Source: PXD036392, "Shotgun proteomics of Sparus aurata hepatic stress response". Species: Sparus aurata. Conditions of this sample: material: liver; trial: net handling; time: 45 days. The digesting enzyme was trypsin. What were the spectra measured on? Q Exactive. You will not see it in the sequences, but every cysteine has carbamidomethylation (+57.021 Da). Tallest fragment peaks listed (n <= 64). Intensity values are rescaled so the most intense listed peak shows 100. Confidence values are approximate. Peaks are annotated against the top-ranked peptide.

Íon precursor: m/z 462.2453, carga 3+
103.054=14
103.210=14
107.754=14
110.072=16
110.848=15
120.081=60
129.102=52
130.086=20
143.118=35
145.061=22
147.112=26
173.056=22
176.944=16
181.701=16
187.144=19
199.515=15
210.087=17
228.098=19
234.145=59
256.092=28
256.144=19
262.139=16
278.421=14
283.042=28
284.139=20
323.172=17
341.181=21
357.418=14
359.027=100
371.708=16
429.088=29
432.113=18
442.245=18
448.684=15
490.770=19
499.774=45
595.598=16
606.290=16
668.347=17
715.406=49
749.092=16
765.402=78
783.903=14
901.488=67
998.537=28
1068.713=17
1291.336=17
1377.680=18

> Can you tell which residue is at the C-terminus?
K, that is, lysine.

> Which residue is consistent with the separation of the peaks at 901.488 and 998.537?
A gap of 97.049 fits proline (P), residue mass 97.053.

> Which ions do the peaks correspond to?
m/z 129.102: y1-H2O
m/z 130.086: y1-NH3
m/z 145.061: a2
m/z 147.112: y1
m/z 173.056: b2
m/z 234.145: y2
m/z 256.092: b3-H2O
m/z 442.245: y7-H2O^2
m/z 490.770: y8-H2O^2
m/z 499.774: y8^2
m/z 715.406: y6
m/z 765.402: internal-PWLRPD
m/z 901.488: y7
m/z 998.537: y8

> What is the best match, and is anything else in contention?
#1 DGTLPWLRPDSK, 99%

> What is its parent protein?
S-adenosylmethionine synthase (MAT2A, A0A671YQ30), residues 171 to 182.